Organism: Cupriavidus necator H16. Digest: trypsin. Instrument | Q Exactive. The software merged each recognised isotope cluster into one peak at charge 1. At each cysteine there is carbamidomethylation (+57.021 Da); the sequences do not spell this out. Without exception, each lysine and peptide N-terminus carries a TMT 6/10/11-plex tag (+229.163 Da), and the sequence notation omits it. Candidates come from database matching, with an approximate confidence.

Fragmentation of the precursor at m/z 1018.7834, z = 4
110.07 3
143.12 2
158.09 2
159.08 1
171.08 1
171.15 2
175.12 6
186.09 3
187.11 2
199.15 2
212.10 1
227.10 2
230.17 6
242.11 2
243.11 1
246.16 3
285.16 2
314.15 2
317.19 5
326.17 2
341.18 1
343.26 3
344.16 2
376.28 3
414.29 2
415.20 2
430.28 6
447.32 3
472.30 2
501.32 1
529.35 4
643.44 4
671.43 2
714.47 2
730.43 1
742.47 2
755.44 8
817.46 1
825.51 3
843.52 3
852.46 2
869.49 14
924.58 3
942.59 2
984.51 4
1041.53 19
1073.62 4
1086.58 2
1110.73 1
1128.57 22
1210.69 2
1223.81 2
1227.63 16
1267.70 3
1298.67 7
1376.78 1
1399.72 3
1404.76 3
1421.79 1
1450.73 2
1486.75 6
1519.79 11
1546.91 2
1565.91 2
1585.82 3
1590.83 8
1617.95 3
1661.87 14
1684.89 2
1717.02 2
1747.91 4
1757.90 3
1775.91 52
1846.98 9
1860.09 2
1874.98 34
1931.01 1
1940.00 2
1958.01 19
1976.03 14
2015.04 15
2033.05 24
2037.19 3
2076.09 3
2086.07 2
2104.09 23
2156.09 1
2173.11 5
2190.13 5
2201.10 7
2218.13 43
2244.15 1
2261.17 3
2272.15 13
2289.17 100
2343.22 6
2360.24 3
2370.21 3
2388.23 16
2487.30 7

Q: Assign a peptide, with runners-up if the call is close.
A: {"LASLGATVMHGHDAANVTGANAVVVSTAVSGDNPEVLAAR": "99%"}

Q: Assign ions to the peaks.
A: 110.07 = immonium H | 158.09 = y1-NH3 | 159.08 = internal AS | 171.15 = internal VV-CO | 175.12 = y1 | 186.09 = internal AN | 187.11 = internal VS | 199.15 = internal VV | 212.10 = internal NP | 227.10 = internal PE | 230.17 = whole tag | 243.11 = internal GAN | 246.16 = y2 | 285.16 = internal ANV | 314.15 = internal GANA | 317.19 = y3 | 326.17 = internal PEV | 343.26 = b1 | 344.16 = internal TGAN | 414.29 = b2 | 430.28 = y4 | 501.32 = b3 | 529.35 = y5 | 643.44 = a5 | 671.43 = b5 | 714.47 = a6 | 742.47 = b6 | 755.44 = y7 | 825.51 = b7-H2O | 843.52 = b7 | 852.46 = y8-NH3 | 869.49 = y8 | 924.58 = b8-H2O | 942.59 = b8 | 984.51 = y9 | 1041.53 = y10 | 1073.62 = b9 | 1128.57 = y11 | 1210.69 = b10 | 1227.63 = y12 | 1267.70 = b11 | 1298.67 = y13 | 1376.78 = a12 | 1399.72 = y14 | 1404.76 = b12 | 1486.75 = y15 | 1519.79 = b13 | 1585.82 = y16 | 1590.83 = b14 | 1661.87 = b15 | 1684.89 = y17 | 1747.91 = a16 | 1757.90 = b16-H2O | 1775.91 = b16 | 1846.98 = a17 | 1874.98 = b17 | 1958.01 = b18-H2O | 1976.03 = b18 | 2015.04 = b19-H2O | 2033.05 = b19 | 2076.09 = a20 | 2086.07 = b20-H2O | 2104.09 = b20 | 2190.13 = a21 | 2201.10 = b21-NH3 | 2218.13 = b21 | 2261.17 = a22 | 2272.15 = b22-NH3 | 2289.17 = b22 | 2360.24 = a23 | 2370.21 = b23-H2O | 2388.23 = b23 | 2487.30 = b24

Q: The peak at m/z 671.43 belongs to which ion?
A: Identity of m/z 671.43: b5 - the first 5 residues (LASLG), charge 1+.

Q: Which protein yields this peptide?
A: UDP-N-acetylmuramate--L-alanine ligase (murC, Q0K6M5), residues 46 to 85.